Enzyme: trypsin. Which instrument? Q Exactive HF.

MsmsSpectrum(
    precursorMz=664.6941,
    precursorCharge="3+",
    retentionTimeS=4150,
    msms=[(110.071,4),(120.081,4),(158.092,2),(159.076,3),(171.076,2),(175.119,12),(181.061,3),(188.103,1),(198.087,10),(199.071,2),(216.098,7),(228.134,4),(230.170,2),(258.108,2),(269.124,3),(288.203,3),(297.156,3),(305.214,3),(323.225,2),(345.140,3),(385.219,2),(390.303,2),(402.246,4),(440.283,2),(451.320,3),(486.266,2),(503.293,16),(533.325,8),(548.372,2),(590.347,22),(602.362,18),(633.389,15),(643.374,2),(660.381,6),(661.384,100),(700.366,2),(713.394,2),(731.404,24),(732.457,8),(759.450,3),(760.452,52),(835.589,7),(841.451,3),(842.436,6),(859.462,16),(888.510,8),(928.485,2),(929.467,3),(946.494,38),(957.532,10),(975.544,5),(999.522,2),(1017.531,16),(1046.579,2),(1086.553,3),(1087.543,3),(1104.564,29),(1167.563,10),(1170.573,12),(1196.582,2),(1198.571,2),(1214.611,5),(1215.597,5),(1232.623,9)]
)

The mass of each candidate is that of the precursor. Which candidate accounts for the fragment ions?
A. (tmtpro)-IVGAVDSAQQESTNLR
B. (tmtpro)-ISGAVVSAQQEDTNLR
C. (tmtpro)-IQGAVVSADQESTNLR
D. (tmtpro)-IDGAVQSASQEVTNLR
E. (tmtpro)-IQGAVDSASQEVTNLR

The answer is D, (tmtpro)-IDGAVQSASQEVTNLR. Counting the matched b and y ions gives 4 for A, 6 for B, 4 for C, 18 for D and 13 for E.

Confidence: confident
Peaks accounted for:
  158.09 y1-NH3
  159.08 internal SA
  175.12 y1
  188.10 internal QS-CO
  198.09 internal QS-H2O
  216.10 internal QS
  228.13 internal VQ
  258.11 internal QE
  288.20 y2
  305.21 whole tag
  345.14 internal SQE
  385.22 y3-NH3
  390.30 a1
  402.25 y3
  486.27 y4-NH3
  503.29 y4
  533.33 b2
  590.35 b3
  602.36 y5
  633.39 a4
  643.37 b4-H2O
  661.38 b4
  713.39 y6-H2O
  731.40 y6
  732.46 a5
  760.45 b5
  841.45 y7-H2O
  842.44 y7-NH3
  859.46 y7
  888.51 b6
  928.49 y8-H2O
  929.47 y8-NH3
  946.49 y8
  957.53 b7-H2O
  975.54 b7
  999.52 y9-H2O
  1017.53 y9
  1046.58 b8
  1086.55 y10-H2O
  1087.54 y10-NH3
  1104.56 y10
  1214.61 y11-H2O
  1215.60 y11-NH3
  1232.62 y11